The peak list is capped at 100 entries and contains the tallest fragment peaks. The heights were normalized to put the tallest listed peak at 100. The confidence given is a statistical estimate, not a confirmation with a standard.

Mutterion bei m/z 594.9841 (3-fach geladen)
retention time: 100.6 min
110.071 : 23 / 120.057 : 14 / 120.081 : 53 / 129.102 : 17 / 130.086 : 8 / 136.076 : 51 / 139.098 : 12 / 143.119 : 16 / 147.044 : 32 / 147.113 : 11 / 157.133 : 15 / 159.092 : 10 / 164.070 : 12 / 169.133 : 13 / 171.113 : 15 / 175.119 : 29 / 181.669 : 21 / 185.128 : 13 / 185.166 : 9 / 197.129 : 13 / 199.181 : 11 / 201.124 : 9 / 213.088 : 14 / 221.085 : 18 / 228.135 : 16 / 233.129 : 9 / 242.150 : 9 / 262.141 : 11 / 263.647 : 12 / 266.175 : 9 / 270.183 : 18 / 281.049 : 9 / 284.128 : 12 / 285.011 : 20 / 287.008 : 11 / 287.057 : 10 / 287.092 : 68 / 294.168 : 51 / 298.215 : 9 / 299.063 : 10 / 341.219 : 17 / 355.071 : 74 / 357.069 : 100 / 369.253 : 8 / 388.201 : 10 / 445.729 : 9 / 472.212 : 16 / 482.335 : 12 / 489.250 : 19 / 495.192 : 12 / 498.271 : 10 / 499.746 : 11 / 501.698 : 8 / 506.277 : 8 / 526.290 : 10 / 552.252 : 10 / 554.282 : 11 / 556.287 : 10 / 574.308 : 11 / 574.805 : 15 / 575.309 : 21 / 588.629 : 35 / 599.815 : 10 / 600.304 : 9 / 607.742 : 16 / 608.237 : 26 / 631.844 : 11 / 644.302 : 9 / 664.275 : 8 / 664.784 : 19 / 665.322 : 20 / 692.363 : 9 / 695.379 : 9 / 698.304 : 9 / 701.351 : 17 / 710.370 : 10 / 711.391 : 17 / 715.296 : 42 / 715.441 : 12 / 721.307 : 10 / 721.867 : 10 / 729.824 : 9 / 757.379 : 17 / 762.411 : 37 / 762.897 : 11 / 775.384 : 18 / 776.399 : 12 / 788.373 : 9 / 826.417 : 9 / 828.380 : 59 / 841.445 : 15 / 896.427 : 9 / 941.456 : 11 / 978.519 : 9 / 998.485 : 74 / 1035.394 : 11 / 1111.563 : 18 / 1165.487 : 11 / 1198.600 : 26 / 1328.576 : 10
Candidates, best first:
* LGVALMSLGIINEC[Carbamidomethyl]HR (99%)
Modified residues: carbamidomethylation on C14 | Calculated monoisotopic mass: 1781.9280 Da | Error: +1.4 ppm | Share of listed intensity explained: 28% | Backbone bonds with an ion: 12 of 15 | From protein: Probable acyl-CoA dehydrogenase FadE21 (fadE21, I6XFA9) | Protein's organism: Mycobacterium tuberculosis
Peak identities: {"y8": 998.485, "y6": 828.380, "y2-H2O": 294.168, "y5": 715.296, "y1": 175.119, "y10": 1198.600, "imm. H": 110.071, "y11++": 665.322, "y9": 1111.563, "b3": 270.183, "y13++": 757.379, "b4": 341.219, "a2": 143.119, "internal-GVA": 228.135, "y3": 472.212, "b2": 171.113, "y8++": 499.746, "y7": 941.456, "y9++": 556.287, "y12++": 721.867, "y15-H2O++": 826.417}

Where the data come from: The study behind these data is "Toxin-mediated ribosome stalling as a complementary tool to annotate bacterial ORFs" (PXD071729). Organism of origin: Mycobacterium tuberculosis H37Rv. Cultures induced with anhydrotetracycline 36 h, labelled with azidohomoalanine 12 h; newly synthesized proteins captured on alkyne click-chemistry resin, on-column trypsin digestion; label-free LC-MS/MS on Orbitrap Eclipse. Protease for the digest: trypsin. Instrument of acquisition: Orbitrap Eclipse.